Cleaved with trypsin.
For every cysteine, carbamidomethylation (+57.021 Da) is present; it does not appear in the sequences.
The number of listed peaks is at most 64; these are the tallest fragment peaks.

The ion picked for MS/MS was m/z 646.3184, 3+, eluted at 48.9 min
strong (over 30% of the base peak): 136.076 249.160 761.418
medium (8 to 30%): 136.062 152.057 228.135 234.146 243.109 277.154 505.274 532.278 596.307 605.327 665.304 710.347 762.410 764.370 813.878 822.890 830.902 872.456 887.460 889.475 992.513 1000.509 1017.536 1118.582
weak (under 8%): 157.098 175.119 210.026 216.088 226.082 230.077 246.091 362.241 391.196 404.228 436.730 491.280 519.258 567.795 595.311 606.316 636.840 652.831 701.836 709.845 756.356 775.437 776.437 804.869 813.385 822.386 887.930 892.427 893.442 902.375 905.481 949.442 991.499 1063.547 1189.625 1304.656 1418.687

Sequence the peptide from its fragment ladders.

The precursor, m/z 646.3184 with charge state 3+, has neutral mass 1935.933 Da.

y-ion series, C-terminus onward, starting at 19.018 (water plus a proton):
y2 234.146: +215.128 = possibly K + S (order not shown)
y3 362.241: +128.095 = K
y4 491.280: +129.039 = E
y5 605.327: +114.047 = N
y? 761.418: +156.091 = possibly R, or G + V (order not shown)
y? 889.475: +128.057 = Q
y? 1017.536: +128.061 = Q
y? 1118.582: +101.046 = T
y? 1189.625: +71.043 = A
y? 1304.656: +115.031 = D
y? 1418.687: +114.031 = N
From the last y ion to the whole peptide (MH+): 518.25 = a gap, left open

The b ions, taken from the N-terminus, build up from a proton (1.007):
b2 277.154: +276.147 = possibly L/I + Y (order not shown)
b3 391.196: +114.042 = N
b4 519.258: +128.062 = Q

From these steps alone: <276.147>NQNDATQQ<156.091>NEK<215.128>.

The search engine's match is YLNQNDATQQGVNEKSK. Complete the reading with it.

276.147 = YL (calculated 276.147)
156.091 = GV (calculated 156.090)
215.128 = SK (calculated 215.127)
Its calculated mass is 1935.929 Da, and the precursor gives 1935.933.

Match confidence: 0.99
Fragment matches:
136.076,Imm-Y
249.160,a2
761.418,y7
830.902,y15^2
277.154,b2
889.475,y8
228.135,internal-LN
605.327,y5
872.456,y8-17
1000.509,y9-17
1118.582,y10
243.109,internal-NQ
822.890,y15-17^2+i
234.146,y2
710.347,y13^2+i
1017.536,y9
822.386,y15-17^2
709.845,y13^2
362.241,y3
1189.625,y11
491.280,y4
391.196,b3
157.098,internal-GV
595.311,y11^2
1418.687,y13
1304.656,y12
652.831,y12^2
519.258,b4
436.730,y8-17^2
230.077,internal-ND